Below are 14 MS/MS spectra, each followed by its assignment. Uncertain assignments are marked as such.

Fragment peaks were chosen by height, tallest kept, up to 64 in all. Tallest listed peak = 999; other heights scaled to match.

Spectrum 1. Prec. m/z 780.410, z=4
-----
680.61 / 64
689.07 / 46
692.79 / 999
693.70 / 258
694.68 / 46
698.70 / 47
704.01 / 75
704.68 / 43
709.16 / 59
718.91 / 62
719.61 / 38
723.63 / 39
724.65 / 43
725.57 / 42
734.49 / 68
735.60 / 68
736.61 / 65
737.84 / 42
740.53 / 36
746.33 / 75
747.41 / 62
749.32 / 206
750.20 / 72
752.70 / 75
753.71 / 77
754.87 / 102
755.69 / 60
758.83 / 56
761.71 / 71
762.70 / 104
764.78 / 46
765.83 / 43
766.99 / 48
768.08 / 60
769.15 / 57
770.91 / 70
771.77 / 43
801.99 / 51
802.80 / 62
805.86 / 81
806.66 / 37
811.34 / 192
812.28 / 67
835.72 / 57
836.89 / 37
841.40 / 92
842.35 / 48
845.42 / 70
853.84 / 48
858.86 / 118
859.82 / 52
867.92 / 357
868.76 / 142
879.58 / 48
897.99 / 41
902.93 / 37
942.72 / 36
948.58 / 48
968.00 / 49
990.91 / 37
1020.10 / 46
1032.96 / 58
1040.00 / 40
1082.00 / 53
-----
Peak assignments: y13++ at 692.79 | b15++ at 754.87 | y15++ at 805.86 | b16++ at 811.34 | y16++ at 841.40 | b17++ at 867.92
ID: GHSVEIGADTAVWIALLPPGTPEEPLPHGR isolated at M+2 0.35; else other 0.65

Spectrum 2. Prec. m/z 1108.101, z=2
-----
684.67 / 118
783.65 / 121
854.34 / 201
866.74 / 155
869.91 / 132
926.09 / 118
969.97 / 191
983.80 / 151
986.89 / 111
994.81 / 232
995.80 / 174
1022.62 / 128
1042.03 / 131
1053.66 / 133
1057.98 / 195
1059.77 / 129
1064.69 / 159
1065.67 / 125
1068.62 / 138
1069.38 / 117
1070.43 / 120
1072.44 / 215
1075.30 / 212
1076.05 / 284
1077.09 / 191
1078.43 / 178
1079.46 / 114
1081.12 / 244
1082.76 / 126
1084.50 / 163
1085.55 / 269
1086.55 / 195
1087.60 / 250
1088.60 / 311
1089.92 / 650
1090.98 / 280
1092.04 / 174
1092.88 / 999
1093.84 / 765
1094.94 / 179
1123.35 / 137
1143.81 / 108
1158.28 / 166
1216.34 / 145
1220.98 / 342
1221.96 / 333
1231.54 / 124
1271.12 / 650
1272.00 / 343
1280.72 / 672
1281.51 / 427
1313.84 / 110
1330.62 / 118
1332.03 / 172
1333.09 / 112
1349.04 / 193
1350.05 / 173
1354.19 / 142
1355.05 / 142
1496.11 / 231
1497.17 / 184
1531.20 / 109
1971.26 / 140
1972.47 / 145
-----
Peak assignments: y5 at 684.67 | y6 at 783.65 | b7 at 866.74 | y14++ at 869.91 | y16++ at 969.97 | b8 at 994.81 | y8 at 995.80 | y9 at 1092.88 | y9 isotope at 1093.84 | y10 at 1220.98 | y11 at 1349.04 | y11 isotope at 1350.05 | y12 at 1496.11 | y12 isotope at 1497.17 | b13 at 1531.20 | b16 at 1971.26
ID: YLAEELFQKPVIVYNYPK isolated at M+1 0.99

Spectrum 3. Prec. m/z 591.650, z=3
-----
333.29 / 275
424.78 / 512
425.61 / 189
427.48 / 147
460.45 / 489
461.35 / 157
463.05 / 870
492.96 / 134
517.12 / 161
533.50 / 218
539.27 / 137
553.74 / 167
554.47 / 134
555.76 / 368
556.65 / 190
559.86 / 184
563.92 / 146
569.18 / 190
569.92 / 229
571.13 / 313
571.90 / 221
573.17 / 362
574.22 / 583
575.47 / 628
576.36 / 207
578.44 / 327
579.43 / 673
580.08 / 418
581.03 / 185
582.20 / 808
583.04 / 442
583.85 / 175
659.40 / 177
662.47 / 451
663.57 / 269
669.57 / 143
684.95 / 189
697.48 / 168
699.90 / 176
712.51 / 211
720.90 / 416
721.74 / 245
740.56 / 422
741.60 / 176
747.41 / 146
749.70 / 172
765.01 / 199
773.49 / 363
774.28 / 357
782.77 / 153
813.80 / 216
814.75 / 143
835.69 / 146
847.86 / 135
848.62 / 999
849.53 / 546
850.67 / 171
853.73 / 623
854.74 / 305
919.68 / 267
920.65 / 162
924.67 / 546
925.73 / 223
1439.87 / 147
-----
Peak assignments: y2 at 333.29 | y6++ at 424.78 | b8++ at 427.48 | y7++ at 460.45 | b9++ at 463.05 | y8++ at 517.12 | y4 at 533.50 | b5 at 554.47 | b10++ at 555.76 | y5 at 662.47 | b12++ at 684.95 | b7 at 740.56 | b7 isotope at 741.60 | y13++ at 773.49 | b14++ at 813.80 | y6 at 848.62 | y6 isotope at 849.53 | b8 at 853.73 | b8 isotope at 854.74 | y7 at 919.68 | y7 isotope at 920.65 | b9 at 924.67 | b9 isotope at 925.73 | b13 at 1439.87
ID: ILVDIEGLAWEEAWK isolated at M+1 0.99

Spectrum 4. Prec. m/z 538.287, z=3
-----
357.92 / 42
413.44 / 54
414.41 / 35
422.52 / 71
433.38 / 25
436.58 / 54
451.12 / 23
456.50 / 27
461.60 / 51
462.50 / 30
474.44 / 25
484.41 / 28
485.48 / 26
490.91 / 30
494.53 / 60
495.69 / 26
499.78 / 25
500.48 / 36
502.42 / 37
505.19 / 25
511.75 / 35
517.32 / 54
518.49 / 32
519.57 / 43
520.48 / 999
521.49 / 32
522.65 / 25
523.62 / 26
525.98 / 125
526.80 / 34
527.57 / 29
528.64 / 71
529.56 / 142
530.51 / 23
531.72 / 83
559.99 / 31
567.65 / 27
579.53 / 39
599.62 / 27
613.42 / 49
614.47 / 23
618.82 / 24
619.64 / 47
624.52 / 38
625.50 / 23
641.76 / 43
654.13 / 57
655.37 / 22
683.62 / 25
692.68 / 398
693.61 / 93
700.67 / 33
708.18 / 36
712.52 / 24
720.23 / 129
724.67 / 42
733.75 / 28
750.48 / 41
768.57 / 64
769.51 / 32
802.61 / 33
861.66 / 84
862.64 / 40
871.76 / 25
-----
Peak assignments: b5 at 613.42 | b5 isotope at 614.47
ID: RPVFITEGSYSN[+0.9840]LK isolated at M+1 0.55; else RPVFITEGSYSNLK isolated at M+2 0.30; else other 0.15
The extra dalton could be deamidation or an isotope peak.

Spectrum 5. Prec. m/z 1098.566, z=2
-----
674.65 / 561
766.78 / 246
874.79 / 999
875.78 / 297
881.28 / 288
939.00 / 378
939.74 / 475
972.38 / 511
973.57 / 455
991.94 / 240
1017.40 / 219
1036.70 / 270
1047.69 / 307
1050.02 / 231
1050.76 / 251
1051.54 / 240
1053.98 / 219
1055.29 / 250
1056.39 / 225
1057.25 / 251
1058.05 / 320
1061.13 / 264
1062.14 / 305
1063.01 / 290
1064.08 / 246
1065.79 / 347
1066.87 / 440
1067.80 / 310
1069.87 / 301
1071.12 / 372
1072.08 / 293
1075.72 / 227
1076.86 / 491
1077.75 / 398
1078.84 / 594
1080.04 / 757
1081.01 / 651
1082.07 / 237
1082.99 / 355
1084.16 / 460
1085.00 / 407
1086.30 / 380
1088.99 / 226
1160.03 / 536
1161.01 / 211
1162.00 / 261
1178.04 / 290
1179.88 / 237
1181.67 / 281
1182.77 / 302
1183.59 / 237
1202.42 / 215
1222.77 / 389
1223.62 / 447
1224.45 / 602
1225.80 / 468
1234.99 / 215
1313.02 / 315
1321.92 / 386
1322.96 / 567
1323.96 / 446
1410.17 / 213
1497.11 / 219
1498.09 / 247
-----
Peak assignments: y6 at 674.65 | y8 at 874.79 | y8 isotope at 875.78 | b10 at 1036.70 | y10 at 1088.99 | y11 at 1160.03 | y11 isotope at 1161.01 | b12 at 1222.77 | b13 at 1321.92 | y12 at 1322.96 | y12 isotope at 1323.96 | y13 at 1410.17 | y14 at 1497.11 | y14 isotope at 1498.09
ID: VLVDGSQSSYADVSISVVDVR isolated at M+1 0.90

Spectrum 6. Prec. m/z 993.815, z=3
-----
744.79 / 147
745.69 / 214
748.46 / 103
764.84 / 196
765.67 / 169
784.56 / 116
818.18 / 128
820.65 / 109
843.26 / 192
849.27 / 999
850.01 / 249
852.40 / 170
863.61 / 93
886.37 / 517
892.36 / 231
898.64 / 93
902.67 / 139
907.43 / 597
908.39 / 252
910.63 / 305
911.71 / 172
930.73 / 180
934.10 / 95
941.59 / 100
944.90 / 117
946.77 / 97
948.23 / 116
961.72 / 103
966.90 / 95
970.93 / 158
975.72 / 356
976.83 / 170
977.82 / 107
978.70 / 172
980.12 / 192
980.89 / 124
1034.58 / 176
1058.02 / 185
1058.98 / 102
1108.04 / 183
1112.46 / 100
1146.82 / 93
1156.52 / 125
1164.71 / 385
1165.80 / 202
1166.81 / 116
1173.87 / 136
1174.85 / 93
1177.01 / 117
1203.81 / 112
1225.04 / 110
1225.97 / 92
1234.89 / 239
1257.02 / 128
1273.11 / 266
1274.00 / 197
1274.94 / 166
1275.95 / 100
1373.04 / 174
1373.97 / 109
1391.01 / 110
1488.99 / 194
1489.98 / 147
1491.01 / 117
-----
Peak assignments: b16++ at 852.40 | b8 at 863.61 | y17++ at 907.43 | y8 at 910.63 | y8 isotope at 911.71 | b19-H2O++ at 975.72 | y20++ at 1058.02 | b22++ at 1112.46 | y10 at 1146.82 | b11 at 1164.71 | b11 isotope at 1165.80 | b23++ at 1177.01 | y11 at 1203.81 | y24++ at 1273.11 | y14 or b14 at 1488.99
ID: TSDEPPHVEGDPVKVDAGHVGVEDYISK isolated at M+3 0.55; else other 0.45

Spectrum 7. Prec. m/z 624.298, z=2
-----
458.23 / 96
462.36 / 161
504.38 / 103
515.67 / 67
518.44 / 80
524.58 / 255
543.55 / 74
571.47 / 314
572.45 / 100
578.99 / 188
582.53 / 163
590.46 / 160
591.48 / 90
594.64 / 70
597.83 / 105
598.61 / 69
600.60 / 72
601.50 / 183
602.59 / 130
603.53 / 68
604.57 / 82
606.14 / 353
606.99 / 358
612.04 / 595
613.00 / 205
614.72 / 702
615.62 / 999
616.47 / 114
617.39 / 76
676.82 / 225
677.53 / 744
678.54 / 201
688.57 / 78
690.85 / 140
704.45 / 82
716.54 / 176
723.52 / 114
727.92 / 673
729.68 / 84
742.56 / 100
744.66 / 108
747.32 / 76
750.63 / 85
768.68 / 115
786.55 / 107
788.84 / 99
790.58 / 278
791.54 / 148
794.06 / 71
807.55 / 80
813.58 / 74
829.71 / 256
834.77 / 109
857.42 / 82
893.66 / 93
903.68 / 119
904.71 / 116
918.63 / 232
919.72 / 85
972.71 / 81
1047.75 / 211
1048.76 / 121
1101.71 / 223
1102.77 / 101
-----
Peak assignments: b4 at 458.23 | y3 at 462.36 | y8++ at 524.58 | b5 at 571.47 | y4 at 590.46 | precursor-H2O++ at 615.62 | y5 at 677.53 | y5 isotope at 678.54 | b7 at 786.55 | y6 at 790.58 | y6 isotope at 791.54 | y7 at 918.63 | y7 isotope at 919.72 | b8 at 972.71 | y8 at 1047.75 | y8 isotope at 1048.76 | b9 at 1101.71 | b9 isotope at 1102.77
ID: AEEQLSQWEK 0.99

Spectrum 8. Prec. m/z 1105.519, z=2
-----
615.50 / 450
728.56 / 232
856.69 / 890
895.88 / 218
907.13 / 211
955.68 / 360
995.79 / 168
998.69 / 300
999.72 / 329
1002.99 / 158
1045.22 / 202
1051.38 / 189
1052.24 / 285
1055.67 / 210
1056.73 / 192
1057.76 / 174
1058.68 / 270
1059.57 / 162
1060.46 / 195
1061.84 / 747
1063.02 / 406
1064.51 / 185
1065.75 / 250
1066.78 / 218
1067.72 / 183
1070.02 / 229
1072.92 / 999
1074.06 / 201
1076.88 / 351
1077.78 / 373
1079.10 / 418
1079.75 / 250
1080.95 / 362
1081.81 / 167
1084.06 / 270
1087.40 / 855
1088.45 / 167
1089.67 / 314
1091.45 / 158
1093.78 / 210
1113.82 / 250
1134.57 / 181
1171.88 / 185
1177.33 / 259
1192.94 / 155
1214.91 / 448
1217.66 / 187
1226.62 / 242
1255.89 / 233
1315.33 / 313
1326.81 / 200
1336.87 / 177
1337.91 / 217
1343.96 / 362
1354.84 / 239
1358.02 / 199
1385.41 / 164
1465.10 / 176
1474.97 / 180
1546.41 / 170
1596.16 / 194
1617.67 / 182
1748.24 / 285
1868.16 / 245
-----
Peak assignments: y6 at 615.50 | y7 at 728.56 | y8 at 856.69 | y9 at 955.68 | b10-H2O at 1079.75 | y11 at 1113.82 | y12 at 1214.91 | b12 at 1255.89 | y13-NH3 or a13 at 1326.81 | b13-H2O at 1336.87 | y13 at 1343.96 | b13 at 1354.84 | y14 at 1474.97 | y17 at 1748.24 | b18 at 1868.16
ID: AMM[+15.9949]ISDAMETGTVQINSAPAR 0.35; else AM[+15.9949]MISDAMETGTVQINSAPAR 0.35; else AMMISDAM[+15.9949]ETGTVQINSAPAR 0.20; else AM[+15.9949]IMSDAMETGTVQINSAPAR 0.05

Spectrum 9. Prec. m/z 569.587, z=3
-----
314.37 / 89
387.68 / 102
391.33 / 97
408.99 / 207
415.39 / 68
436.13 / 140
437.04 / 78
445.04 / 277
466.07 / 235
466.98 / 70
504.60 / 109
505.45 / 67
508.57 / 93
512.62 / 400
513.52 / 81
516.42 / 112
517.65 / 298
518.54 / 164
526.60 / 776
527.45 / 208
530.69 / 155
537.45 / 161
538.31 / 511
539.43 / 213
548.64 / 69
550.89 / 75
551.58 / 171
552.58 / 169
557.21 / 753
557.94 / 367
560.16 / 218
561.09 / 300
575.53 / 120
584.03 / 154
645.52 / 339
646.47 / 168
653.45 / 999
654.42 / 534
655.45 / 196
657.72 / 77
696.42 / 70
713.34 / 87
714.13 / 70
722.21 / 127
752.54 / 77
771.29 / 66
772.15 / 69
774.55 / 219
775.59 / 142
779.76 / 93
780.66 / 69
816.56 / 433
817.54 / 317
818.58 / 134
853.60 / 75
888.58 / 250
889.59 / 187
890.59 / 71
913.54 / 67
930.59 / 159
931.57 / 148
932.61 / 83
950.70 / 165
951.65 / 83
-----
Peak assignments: b3 at 314.37 | y3 at 391.33 | y6++ at 408.99 | b4 at 415.39 | b5 at 516.42 | y4 at 538.31 | y4 isotope at 539.43 | b10-H2O++ at 575.53 | b6 at 645.52 | b6 isotope at 646.47 | y5 at 653.45 | y5 isotope at 654.42 | y11++ at 696.42 | b7 at 774.55 | b7 isotope at 775.59 | y6 at 816.56 | y7-H2O at 913.54
ID: KGQTTEEN[+0.9840]YDFEDK isolated at M+2 0.70; else KGQTTEENYDFEDK isolated at M+3 0.15
The extra dalton could be deamidation or an isotope peak.

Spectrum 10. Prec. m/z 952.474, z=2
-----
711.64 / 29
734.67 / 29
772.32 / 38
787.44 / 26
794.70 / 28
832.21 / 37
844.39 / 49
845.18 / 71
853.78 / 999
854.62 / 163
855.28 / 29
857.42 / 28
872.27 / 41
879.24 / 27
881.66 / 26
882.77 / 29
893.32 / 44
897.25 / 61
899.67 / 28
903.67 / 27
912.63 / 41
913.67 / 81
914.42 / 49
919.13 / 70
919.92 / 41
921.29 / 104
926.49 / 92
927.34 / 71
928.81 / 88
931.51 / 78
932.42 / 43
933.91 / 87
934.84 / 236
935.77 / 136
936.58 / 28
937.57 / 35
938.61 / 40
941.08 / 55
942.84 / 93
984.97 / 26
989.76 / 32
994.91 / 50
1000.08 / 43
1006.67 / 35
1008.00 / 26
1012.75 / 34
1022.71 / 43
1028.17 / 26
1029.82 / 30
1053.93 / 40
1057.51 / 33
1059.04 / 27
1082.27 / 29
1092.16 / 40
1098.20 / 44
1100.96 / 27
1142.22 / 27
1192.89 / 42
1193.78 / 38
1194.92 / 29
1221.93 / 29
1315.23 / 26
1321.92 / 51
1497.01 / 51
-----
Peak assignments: -
ID: none found

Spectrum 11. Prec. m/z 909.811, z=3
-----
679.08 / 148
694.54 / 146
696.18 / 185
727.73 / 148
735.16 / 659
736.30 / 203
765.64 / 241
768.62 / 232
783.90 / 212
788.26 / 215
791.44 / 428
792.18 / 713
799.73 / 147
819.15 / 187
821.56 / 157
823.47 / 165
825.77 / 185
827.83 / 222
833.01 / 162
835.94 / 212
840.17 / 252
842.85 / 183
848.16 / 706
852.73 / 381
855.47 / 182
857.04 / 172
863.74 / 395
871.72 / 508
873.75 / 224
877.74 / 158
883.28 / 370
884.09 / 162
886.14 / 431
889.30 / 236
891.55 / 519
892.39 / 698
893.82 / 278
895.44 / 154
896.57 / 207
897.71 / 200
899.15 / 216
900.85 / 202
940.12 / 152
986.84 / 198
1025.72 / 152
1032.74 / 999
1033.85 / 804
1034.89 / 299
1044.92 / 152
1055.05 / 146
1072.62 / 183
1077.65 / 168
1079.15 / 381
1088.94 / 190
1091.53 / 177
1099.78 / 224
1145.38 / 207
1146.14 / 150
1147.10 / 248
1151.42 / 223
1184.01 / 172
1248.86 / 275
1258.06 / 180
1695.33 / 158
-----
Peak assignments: y6 at 694.54 | b13++ at 735.16 | b7 at 788.26 | b14++ at 791.44 | b15++ at 848.16 | y16++ at 857.04 | b16++ or y17-H2O++ at 896.57 | y10 at 1032.74 | y10 isotope at 1033.85
ID: EDVLDTDEPLDLLLLPGLAFDLSGR isolated at M+1 0.70; else other 0.30

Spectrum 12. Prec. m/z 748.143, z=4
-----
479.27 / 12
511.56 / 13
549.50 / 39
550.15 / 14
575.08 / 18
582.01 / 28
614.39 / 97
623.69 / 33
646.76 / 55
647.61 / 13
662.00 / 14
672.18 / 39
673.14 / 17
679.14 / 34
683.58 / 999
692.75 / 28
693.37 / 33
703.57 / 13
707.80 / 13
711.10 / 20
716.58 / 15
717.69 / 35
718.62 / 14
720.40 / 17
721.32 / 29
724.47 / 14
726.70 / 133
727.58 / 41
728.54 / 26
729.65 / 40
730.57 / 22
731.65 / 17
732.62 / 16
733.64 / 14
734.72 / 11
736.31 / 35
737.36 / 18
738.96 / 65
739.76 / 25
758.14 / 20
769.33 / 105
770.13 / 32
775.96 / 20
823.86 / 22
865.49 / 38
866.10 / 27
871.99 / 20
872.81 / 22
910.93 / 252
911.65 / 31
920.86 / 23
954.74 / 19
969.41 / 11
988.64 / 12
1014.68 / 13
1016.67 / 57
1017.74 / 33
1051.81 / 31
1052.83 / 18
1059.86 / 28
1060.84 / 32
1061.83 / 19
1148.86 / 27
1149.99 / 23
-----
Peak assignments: y6-NH3 or b17+++ at 614.39 | b13++ at 726.70 | b6-NH3 or y15++ at 769.33 | b7-H2O at 865.49 | b16++ at 871.99
ID: RPNFDRPGDTPPTPPPPPPPEPLSGQVK isolated at M+2 0.65; else RPN[+0.9840]FDRPGDTPPTPPPPPPPEPLSGQVK isolated at M+1 0.05; else other 0.30
The extra dalton could be deamidation or an isotope peak.

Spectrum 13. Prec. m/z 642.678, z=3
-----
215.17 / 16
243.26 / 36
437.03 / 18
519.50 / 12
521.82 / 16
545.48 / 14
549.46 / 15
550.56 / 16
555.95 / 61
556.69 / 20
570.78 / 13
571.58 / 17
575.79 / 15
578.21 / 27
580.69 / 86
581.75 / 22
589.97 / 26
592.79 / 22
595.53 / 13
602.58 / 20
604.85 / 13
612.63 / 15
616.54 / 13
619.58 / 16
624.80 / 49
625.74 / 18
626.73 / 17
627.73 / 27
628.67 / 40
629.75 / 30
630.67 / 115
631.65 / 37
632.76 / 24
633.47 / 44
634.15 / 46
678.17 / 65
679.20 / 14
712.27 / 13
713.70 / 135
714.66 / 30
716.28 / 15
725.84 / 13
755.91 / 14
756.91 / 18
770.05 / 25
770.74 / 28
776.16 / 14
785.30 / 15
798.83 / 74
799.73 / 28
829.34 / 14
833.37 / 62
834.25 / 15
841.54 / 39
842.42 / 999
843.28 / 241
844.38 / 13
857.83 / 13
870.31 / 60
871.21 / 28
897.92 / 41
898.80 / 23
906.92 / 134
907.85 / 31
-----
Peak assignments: b2 at 243.26 | y13++ at 713.70 | y14++ at 770.05 | y16++ at 842.42 | y17++ at 906.92
ID: IESGLATVLDHFPELAGR isolated at M+1 0.70; else M[+15.9949]HESVAATVLVRPDKEK 0.30
More than one sequence is compatible with the scan.

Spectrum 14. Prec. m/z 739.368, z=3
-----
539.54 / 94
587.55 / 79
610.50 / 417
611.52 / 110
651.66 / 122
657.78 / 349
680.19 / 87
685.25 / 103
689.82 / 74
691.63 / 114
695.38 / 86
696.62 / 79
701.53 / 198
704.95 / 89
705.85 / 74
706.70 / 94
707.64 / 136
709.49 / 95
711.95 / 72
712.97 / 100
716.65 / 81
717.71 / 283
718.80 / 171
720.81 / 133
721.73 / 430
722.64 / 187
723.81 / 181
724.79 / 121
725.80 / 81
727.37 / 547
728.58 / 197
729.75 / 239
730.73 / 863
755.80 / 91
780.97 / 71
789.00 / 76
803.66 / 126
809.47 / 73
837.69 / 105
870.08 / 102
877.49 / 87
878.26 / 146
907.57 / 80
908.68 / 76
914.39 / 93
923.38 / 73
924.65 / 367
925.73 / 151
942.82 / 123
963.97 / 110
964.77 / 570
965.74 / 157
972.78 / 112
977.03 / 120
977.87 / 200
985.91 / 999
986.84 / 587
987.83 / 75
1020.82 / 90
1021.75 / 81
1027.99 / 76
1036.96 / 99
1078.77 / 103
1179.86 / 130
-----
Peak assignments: y4 at 539.54 | b10-H2O++ at 587.55 | y5 at 610.50 | y5 isotope at 611.52 | y17+++ at 657.78 | y12++ at 691.63 | y13++ at 755.80 | y7 at 837.69 | y15++ at 877.49 | y8-NH3 at 907.57 | y8 at 924.65 | y8 isotope at 925.73 | b17++ at 963.97 | y17++ at 985.91 | b18++ at 1020.82
ID: LMSEEDKEQTVSNIANHIR isolated at M+2 0.85; else LMSEEDKEQ[+0.9840]TVSNIANHIR isolated at M+1 0.10
The extra dalton could be deamidation or an isotope peak.

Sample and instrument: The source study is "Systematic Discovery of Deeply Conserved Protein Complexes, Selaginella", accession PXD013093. Sample organism: Selaginella moellendorffii. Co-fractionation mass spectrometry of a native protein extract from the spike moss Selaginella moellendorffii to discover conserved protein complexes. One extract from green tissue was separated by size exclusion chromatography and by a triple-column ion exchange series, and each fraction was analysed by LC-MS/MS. Proteolytic enzyme: trypsin. Spectra from Orbitrap Fusion Lumos. Fragment m/z values are accurate only to about 0.5.